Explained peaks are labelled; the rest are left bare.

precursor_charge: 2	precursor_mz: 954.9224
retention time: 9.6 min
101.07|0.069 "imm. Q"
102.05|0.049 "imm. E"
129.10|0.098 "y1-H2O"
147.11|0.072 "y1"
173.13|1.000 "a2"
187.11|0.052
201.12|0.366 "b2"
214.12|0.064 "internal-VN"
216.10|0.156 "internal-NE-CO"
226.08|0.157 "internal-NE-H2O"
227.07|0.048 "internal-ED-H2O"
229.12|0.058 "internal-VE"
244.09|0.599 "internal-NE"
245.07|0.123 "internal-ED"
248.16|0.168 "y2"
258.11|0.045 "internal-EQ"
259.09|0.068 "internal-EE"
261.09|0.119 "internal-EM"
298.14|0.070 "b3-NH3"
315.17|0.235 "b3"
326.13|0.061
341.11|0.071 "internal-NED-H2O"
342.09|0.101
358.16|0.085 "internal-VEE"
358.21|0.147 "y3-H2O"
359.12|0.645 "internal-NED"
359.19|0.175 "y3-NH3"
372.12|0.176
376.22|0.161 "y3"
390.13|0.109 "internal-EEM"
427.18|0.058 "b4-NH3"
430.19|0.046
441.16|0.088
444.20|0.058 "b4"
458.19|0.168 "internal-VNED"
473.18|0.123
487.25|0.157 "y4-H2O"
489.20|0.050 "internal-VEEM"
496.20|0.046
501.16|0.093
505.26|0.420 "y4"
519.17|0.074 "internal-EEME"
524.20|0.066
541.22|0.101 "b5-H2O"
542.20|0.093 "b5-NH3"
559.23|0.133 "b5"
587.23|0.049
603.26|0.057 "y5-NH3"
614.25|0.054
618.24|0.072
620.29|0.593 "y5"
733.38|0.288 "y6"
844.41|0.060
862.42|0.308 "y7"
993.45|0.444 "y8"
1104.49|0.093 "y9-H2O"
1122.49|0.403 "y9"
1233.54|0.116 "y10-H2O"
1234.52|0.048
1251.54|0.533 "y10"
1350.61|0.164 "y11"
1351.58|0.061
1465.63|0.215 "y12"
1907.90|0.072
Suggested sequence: TVNEDVEEMEIDEQTK, 99%
Monoisotopic mass: 1907.8306 Da
Cleavages seen: 14 of 15
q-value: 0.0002
Residues the ladder does not order: T1-V2

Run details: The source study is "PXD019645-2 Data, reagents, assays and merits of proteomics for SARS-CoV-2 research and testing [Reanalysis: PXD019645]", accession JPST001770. Digestion: trypsin. Spectra from Orbitrap Fusion Lumos.